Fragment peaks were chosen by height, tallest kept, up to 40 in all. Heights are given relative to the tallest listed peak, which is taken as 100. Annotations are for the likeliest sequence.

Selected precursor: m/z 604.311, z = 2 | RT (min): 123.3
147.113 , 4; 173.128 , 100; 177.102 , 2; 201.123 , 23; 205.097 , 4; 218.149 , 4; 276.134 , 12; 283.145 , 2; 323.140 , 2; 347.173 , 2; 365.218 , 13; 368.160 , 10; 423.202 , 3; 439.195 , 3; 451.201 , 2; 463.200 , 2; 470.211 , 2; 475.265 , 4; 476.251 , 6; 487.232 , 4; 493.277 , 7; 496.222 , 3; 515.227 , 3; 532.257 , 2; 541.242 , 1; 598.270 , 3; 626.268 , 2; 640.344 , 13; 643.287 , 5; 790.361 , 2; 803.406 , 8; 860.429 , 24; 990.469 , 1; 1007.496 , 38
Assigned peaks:
147.113	y(1)
218.149	y(2)
365.218	y(3)
493.277	y(4)
640.344	y(5)
803.406	y(6)
860.429	y(7)
1007.496	y(8)
201.123	b(2)
990.469	b(8)
475.265	y(4)-H2O
476.251	y(4)-NH3
173.128	a(2)
177.102	int FG-CO
205.097	int FG
276.134	int FQ
347.173	int QFA
368.160	int FGY
423.202	int FQF
439.195	int YFQ
496.222	int GYFQ
515.227	int FGYF
Match: TVFGYFQFAK (0.99)
PTMs: none
Chemical formula: C61H82N12O14
Calculated mass: 1206.6073 Da
Backbone bonds with an ion: 8 of 9
Protein match: Uncharacterized protein (B9G79_09075, A0A1Z3NDC5)
Position in protein: 255-264
Measured neutral mass: 1206.607 Da
Order not shown by the fragments: T1-V2

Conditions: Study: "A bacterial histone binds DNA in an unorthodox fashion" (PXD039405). Proteolysis: trypsin. For these spectra the fragmentation method was HCD.